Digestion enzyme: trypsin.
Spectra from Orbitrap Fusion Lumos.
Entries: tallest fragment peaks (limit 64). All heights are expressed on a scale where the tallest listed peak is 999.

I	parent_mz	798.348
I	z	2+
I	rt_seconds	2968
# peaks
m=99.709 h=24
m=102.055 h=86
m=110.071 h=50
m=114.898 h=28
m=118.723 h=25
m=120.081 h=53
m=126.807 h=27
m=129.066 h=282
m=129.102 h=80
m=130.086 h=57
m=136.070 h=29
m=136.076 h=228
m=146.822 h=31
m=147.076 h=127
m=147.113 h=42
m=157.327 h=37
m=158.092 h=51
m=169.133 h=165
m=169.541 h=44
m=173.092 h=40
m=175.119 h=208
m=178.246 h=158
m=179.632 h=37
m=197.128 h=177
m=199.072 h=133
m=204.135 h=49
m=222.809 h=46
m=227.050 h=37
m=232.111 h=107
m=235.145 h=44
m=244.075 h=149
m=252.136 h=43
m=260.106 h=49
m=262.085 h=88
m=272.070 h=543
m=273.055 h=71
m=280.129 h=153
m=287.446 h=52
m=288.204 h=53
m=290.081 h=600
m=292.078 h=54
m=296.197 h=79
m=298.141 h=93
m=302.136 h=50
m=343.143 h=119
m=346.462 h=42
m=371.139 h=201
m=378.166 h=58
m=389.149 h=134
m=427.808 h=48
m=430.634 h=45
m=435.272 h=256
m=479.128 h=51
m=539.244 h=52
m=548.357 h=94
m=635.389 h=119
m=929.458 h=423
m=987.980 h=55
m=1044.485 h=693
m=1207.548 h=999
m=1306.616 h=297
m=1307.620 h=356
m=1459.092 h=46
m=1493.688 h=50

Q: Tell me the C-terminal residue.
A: The residue is arginine (R).

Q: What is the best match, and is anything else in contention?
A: EC(+57.02)VYDM(+15.99)M(+15.99)SIFLR
Match confidence: firm, 99%

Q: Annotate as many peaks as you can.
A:
102.055 a1+
120.081 immonium F
136.076 immonium Y
158.092 y1-NH3+
175.119 y1+
232.111 int C(+57.02)V-CO
260.106 int C(+57.02)V
262.085 a2+
272.070 b2-H2O+
288.204 y2+
290.081 b2+
371.139 b3-H2O+
378.166 int VYD
389.149 b3+
435.272 y3+
548.357 y4+
635.389 y5+
929.458 y7+
1044.485 y8+
1207.548 y9+
1306.616 y10+
1307.620 y10+ 13C

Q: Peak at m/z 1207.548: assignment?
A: m/z: 1207.548 | Ion: y9+ | Description: the last 9 residues (YDMMSIFLR), charge 1+